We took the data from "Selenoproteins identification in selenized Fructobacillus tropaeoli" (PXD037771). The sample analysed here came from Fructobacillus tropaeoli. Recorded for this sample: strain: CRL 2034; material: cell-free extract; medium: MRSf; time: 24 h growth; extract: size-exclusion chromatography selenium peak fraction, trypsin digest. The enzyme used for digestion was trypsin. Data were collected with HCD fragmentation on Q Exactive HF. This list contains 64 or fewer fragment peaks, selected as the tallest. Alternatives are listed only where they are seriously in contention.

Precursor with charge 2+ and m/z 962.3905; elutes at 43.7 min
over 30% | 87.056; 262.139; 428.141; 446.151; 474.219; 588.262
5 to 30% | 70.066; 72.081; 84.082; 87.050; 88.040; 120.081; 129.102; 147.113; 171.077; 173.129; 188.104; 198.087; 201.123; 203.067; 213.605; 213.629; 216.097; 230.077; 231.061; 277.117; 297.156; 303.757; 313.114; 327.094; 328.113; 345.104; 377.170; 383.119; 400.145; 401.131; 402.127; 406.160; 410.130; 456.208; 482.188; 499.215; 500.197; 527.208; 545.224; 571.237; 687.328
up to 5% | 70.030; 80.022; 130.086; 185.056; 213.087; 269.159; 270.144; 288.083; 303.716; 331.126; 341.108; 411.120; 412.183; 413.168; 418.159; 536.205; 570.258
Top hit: DDNTVDGDFEEVNPDDK - 99%
Modified residues: none | Calculated monoisotopic mass: 1922.7654 Da | Error: +0.6 ppm | Matched intensity: 79% | Bond coverage: 10 of 16 | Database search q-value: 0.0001 | Protein: Chaperone protein DnaK (dnaK, A0ABN9YJH5) | Measured neutral mass: 1922.766 Da | Order not shown by the fragments: D6-E11
Annotated peaks: {"Imm-P": 70.066, "Imm-V": 72.081, "Imm-K-NH3": 84.082, "Imm-N": 87.056, "a1": 88.040, "Imm-F": 120.081, "y1-H2O": 129.102, "y1-NH3": 130.086, "y1": 147.113, "internal-TV-CO": 173.129, "internal-NT-CO": 188.104, "internal-NT-H2O": 198.087, "internal-TV": 201.123, "a2": 203.067, "internal-PD": 213.087, "internal-NT": 216.097, "internal-DN": 230.077, "b2": 231.061, "y2": 262.139, "internal-FE": 277.117, "internal-DGD": 288.083, "internal-DNT-H2O": 313.114, "b3-H2O": 327.094, "internal-PDD": 328.113, "internal-DNT": 331.126, "b3": 345.104, "y3": 377.170, "internal-FEE": 406.160, "a4": 418.159, "b4-H2O": 428.141, "b4": 446.151, "y4-H2O": 456.208, "y4": 474.219, "b5-H2O": 527.208, "b5": 545.224, "y5-NH3": 571.237, "y5": 588.262, "y6": 687.328}